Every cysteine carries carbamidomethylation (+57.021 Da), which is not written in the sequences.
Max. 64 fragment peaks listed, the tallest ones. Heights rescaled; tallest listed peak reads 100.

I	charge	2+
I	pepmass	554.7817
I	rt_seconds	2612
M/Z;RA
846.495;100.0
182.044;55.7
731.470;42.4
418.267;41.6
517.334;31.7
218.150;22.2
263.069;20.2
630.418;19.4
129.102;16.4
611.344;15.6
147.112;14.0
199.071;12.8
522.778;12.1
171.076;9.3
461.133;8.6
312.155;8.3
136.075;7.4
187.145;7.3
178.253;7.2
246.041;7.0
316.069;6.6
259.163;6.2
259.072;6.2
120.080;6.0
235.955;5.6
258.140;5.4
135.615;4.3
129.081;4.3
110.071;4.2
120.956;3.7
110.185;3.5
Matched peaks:
147.11,y1 +K
218.15,y2 +A
418.27,y4 +SL
517.33,y5 +V
630.42,y6 +I
731.47,y7 +T
846.50,y8 +D
263.07,b2 +DM[+15.9949]
129.10,y1-H2O
199.07,b2-CH4SO
461.13,b4-H2O
522.78,precursor-CH4SO++
Best match: DM[+15.9949]DTIVSLAK
Reliability: 99%
PTMs: oxidation on M2
Monoisotopic mass: 1107.5482 Da
Precursor mass error: +0.6 ppm
Organism: Staphylococcus aureus
Observed mass: 1107.549 Da
Order taken from the database: D1-M2, S7-L8

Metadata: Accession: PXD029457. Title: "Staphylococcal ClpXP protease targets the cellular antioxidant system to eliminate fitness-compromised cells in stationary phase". The sample was prepared from Staphylococcus aureus. Cleavage enzyme: trypsin. These spectra were measured on Orbitrap Fusion Lumos.